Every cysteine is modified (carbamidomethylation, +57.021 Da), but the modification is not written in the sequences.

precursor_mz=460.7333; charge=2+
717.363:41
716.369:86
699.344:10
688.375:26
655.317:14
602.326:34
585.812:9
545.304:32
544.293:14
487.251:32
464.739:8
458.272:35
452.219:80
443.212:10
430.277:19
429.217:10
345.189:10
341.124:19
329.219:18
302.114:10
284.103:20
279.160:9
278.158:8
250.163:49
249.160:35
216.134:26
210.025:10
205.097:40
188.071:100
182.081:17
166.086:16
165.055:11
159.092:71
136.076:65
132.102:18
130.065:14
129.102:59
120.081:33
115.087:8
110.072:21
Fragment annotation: 205.097 = y1, 345.189 = b3, 458.272 = b4, 545.304 = b5, 602.326 = b6, 716.369 = b7, 302.114 = y2-NH3, 699.344 = b7-NH3, 430.277 = a4, 688.375 = a7, 452.219 = precursor-NH3++, 159.092 = immonium W
Interpretation: RTSISGNW
Match confidence: 99%
Mods: none; Elemental formula: C39H61N13O13; Monoisotopic mass: 919.4512 Da; Intensity explained: 39%; Bond coverage: 5 of 7; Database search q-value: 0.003; Cleavage: one end was not made by the enzyme

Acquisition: Species sampled: Homo sapiens. Sarkosyl-insoluble filaments, HFIP disassembly, urea, reduction/alkylation, chymotrypsin digestion, STAGE-tip fractionation (5-60% MeCN), nanoLC C18, Q Exactive Plus, DDA top15. The protease used was chymotrypsin. Instrument used: Q Exactive Plus. Fragmentation used: HCD.